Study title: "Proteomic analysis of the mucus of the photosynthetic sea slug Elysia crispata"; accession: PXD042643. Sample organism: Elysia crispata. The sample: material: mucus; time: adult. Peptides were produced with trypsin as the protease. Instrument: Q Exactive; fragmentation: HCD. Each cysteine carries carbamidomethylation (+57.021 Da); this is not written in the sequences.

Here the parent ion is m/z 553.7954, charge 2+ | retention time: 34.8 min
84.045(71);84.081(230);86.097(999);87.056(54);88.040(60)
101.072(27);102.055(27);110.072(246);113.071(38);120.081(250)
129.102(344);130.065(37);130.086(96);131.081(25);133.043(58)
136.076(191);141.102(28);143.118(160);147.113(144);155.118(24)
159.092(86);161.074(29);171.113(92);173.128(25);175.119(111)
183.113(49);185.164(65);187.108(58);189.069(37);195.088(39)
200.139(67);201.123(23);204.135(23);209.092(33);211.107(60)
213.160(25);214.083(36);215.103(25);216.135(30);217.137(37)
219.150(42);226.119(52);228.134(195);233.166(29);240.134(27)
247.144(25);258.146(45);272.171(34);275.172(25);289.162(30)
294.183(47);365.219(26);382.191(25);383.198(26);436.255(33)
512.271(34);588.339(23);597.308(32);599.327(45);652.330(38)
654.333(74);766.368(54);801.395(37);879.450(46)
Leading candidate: ININTDAAFK 99%
Mods: none
Theoretical neutral mass: 1105.5768 Da
Error: -0.5 ppm
Explained intensity: 54%
Species: Elysia crispata
Annotated peaks:
84.045(71) [none];84.081(230) [immonium K-NH3];86.097(999) [immonium L/I];87.056(54) [immonium N];88.040(60) [immonium D]
101.072(27) [none];102.055(27) [none];110.072(246) [none];113.071(38) [none];120.081(250) [immonium F]
129.102(344) [y1-H2O+];130.065(37) [none];130.086(96) [y1-NH3+];131.081(25) [none];133.043(58) [none]
136.076(191) [none];141.102(28) [none];143.118(160) [none];147.113(144) [y1+];155.118(24) [none]
159.092(86) [none];161.074(29) [none];171.113(92) [none];173.128(25) [none];175.119(111) [none]
183.113(49) [none];185.164(65) [none];187.108(58) [none];189.069(37) [none];195.088(39) [none]
200.139(67) [a2+];201.123(23) [none];204.135(23) [none];209.092(33) [none];211.107(60) [b2-NH3+]
213.160(25) [none];214.083(36) [none];215.103(25) [none];216.135(30) [none];217.137(37) [none]
219.150(42) [none];226.119(52) [none];228.134(195) [b2+];233.166(29) [none];240.134(27) [none]
247.144(25) [none];258.146(45) [none];272.171(34) [none];275.172(25) [none];289.162(30) [none]
294.183(47) [y2+];365.219(26) [y3+];382.191(25) [none];383.198(26) [none];436.255(33) [y4+]
512.271(34) [none];588.339(23) [none];597.308(32) [none];599.327(45) [none];652.330(38) [y6+]
654.333(74) [none];766.368(54) [y7+];801.395(37) [none];879.450(46) [y8+]